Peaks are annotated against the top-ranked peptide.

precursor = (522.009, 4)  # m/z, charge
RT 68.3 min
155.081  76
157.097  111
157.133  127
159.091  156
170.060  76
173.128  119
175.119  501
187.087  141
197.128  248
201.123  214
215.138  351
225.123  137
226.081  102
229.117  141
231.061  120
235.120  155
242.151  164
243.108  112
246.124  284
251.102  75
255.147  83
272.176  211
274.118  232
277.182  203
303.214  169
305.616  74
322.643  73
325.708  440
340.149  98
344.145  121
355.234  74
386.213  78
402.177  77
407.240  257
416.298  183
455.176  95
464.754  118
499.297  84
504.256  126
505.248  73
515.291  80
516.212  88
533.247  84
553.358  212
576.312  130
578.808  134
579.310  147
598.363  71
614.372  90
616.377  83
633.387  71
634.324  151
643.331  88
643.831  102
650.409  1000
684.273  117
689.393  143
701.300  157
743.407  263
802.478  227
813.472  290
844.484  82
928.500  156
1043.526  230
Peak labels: internal-GV at 157.097, W immonium at 159.091, y1+ at 175.119, internal-VE-CO at 201.123, internal-VE at 229.117, internal-DD at 231.061, internal-PH at 235.120, internal-QN at 243.108, a2+ at 246.124, b2+ at 274.118, y4++ at 277.182, y2+ at 303.214, y5++ at 325.708, internal-LDD at 344.145, b3+ at 402.177, y6++ at 407.240, y3+ at 416.298, y7++ at 464.754, y4+ at 553.358, y9++ at 578.808, y9++ isotope at 579.310, y5-NH3+ at 633.387, y10-H2O++ at 634.324, y10++ at 643.331, y10++ isotope at 643.831, y5+ at 650.409, b6-NH3+ at 684.273, b6+ at 701.300, y6+ at 813.472, y7+ at 928.500, y8+ at 1043.526
Candidate: SWQNQGVELDDYPHLKR
Reliability: 99%
Modifications: none | Chemical formula: C92H137N27O29 | Monoisotopic mass: 2084.0076 Da | Explained intensity: 62% | Backbone bonds with an ion: 13 of 16 | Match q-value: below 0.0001 | Measured neutral mass: 2084.007 Da

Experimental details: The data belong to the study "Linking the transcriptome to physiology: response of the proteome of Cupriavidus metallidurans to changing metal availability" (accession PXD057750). The specimen is from Cupriavidus metallidurans CH34. Recorded for this sample: medium: Tris-buffered mineral salt medium with sodium gluconate. The digesting enzyme was trypsin. Recorded with HCD fragmentation (instrument: Orbitrap Exploris 480).